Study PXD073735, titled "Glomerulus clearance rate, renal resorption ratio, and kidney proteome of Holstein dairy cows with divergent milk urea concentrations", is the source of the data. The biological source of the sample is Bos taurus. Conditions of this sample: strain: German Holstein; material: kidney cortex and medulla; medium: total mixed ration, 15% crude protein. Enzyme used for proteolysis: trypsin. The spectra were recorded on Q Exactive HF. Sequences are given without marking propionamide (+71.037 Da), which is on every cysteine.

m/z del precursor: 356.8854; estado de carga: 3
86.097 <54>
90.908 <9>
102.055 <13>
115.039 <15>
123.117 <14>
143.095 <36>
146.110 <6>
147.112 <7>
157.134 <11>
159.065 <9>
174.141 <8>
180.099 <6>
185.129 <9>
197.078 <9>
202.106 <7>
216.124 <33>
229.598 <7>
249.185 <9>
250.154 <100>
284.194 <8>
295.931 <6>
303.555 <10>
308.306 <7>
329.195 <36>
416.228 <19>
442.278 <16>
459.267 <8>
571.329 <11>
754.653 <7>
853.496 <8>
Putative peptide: ALVLTEIGPR - firm, 99%
Modified residues: none; Mass error: +0.4 ppm; Intensity explained: 29%; Cleavages seen: 4 of 9; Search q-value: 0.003; Source protein: Inositol-1-monophosphatase (IMPA2, E1BPR2); Protein's organism: Bos taurus; Precursor neutral mass: 1067.634 Da
Annotation: y3 (329.195) | y4 (442.278) | b2 (185.129) | b3 (284.194) | a2 (157.134) | Imm-L/I (86.097) | Imm-E (102.055)